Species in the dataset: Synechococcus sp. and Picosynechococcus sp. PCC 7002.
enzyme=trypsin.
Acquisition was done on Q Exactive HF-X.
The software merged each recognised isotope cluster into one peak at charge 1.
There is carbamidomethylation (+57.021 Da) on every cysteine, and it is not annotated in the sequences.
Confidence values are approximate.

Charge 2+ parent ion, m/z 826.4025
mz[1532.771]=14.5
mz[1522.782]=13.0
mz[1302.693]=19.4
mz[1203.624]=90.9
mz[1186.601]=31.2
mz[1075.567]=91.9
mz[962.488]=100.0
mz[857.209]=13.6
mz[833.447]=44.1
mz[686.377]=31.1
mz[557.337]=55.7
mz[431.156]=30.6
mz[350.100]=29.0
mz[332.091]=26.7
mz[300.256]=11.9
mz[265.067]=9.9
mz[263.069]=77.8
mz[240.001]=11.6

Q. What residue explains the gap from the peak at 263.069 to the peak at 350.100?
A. The gap equals 87.031 and corresponds to serine (S), which has a residue mass of 87.032.

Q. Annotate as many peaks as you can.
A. 557.337 is y5 | 686.377 is y6 +E | 833.447 is y7 +F | 962.488 is y8 +E | 1075.567 is y9 +L | 1203.624 is y10 +Q | 1302.693 is y11 +V | 263.069 is b2 +M[Oxidation]D | 350.100 is b3 +S | 1186.601 is y10-NH3 | 332.091 is b3-H2O | 431.156 is b4-H2O

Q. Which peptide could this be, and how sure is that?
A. M[Oxidation]DSVQLEFEPTAIR
Confidence: 0.99
Also possible: none close